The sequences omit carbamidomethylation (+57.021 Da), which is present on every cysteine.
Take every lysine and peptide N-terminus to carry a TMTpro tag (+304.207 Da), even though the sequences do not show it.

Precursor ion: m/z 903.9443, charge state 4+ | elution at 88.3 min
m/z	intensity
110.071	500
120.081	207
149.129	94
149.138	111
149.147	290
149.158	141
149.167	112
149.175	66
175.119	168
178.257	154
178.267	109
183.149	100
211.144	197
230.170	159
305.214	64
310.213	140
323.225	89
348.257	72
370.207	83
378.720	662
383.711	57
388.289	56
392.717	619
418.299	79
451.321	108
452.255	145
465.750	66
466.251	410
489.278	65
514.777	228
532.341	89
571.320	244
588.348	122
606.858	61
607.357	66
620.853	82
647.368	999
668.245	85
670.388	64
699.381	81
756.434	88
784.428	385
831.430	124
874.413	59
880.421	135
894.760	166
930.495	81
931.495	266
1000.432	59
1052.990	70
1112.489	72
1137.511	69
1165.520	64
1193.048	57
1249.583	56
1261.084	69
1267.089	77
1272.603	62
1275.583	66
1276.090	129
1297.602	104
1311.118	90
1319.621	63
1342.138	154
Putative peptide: unassigned

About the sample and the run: Species: Mus musculus. Recorded for this sample: material: heart. Proteolytic enzyme: trypsin. For these measurements the instrument was Orbitrap Fusion Lumos and fragmentation was done by HCD.